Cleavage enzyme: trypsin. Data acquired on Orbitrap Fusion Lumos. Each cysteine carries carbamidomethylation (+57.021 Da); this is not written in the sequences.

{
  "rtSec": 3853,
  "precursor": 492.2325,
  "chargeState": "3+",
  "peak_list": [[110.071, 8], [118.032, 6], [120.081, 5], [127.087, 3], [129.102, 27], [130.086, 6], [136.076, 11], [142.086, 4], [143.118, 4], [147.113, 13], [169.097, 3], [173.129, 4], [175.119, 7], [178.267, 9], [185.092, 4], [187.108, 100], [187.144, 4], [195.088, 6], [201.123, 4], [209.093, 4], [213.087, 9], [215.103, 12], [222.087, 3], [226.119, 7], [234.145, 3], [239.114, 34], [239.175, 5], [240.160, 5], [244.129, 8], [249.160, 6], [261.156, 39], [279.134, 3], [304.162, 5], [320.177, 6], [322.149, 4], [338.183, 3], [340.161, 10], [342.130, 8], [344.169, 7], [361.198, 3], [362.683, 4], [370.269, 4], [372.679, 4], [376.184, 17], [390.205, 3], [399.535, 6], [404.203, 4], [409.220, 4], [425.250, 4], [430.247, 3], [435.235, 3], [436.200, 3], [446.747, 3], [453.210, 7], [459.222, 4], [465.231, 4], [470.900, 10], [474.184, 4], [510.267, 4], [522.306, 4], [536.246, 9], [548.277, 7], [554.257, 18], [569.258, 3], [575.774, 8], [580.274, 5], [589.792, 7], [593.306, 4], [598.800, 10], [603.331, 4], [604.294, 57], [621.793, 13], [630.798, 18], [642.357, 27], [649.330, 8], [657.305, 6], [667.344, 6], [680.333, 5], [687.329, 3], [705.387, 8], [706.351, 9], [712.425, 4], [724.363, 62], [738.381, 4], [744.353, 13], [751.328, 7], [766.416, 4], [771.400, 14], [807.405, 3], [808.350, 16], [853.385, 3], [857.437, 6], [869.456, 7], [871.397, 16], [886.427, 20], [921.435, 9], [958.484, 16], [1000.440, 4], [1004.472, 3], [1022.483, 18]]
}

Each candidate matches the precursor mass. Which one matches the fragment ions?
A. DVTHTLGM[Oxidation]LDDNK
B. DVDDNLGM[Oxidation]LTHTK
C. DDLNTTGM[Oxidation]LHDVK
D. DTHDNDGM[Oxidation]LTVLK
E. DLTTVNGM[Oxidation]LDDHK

A.

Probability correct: 0.99
Fragment matches:
* 110.071 = Imm-H
* 129.102 = y1-H2O
* 130.086 = y1-NH3
* 147.113 = y1
* 173.129 = int VT-CO
* 187.108 = a2
* 201.123 = int VT
* 215.103 = b2
* 239.114 = int TH
* 244.129 = y2-NH3
* 261.156 = y2
* 322.149 = int THT-H2O
* 338.183 = int VTH
* 340.161 = int THT
* 362.683 = b7++
* 376.184 = y3
* 409.220 = int HTLG
* 436.200 = b8++
* 453.210 = b4
* 470.900 = prec-CH4SO+++
* 474.184 = y4-NH3
* 536.246 = b5-H2O
* 548.277 = y10-CH4SO++
* 554.257 = b5
* 580.274 = y10++
* 598.800 = y11-CH4SO++
* 604.294 = y5
* 621.793 = y11-H2O++
* 630.798 = y11++
* 649.330 = b6-H2O
* 667.344 = b6
* 680.333 = y12++
* 687.329 = y6-CH4SO
* 706.351 = b7-H2O
* 724.363 = b7
* 744.353 = y7-CH4SO
* 751.328 = y6
* 807.405 = b8-CH4SO
* 808.350 = y7
* 853.385 = b8-H2O
* 857.437 = y8-CH4SO
* 871.397 = b8
* 921.435 = y8
* 958.484 = y9-CH4SO
* 1004.472 = y9-H2O
* 1022.483 = y9